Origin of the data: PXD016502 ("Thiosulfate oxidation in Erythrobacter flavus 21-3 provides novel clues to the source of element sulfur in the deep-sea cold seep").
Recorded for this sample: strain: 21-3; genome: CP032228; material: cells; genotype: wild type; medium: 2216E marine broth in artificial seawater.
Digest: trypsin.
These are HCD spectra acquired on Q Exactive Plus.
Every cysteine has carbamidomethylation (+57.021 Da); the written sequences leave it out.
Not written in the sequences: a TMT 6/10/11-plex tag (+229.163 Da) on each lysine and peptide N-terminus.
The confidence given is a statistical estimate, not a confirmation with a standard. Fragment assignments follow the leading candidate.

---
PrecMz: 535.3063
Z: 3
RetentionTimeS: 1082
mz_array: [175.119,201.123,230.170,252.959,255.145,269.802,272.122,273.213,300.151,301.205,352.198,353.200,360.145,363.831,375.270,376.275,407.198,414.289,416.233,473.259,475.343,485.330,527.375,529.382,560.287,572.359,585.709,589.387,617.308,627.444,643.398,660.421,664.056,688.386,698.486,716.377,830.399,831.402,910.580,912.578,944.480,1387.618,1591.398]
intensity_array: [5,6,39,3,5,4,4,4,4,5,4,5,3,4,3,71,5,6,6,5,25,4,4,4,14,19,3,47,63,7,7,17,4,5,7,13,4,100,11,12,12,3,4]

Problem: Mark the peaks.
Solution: 376.275 [y1] | 475.343 [y2] | 589.387 [y3] | 660.421 [y4] | 301.205 [b1] | 416.233 [b2] | 473.259 [b3] | 560.287 [b4] | 617.308 [b5] | 716.377 [b6] | 831.402 [b7] | 944.480 [b8] | 572.359 [y3-NH3] | 643.398 [y4-NH3] | 273.213 [a1] | 688.386 [a6] | 272.122 [internal GVD] | 230.170 [cleaved tag]

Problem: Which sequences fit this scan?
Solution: ADGSGVDLANVK (confident, 99%)

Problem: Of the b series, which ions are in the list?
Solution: b1, b2, b3, b4, b5, b6, b7 and b8.

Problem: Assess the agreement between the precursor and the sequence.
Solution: m/z calculated: 535.3067. Resulting error: -0.8 ppm.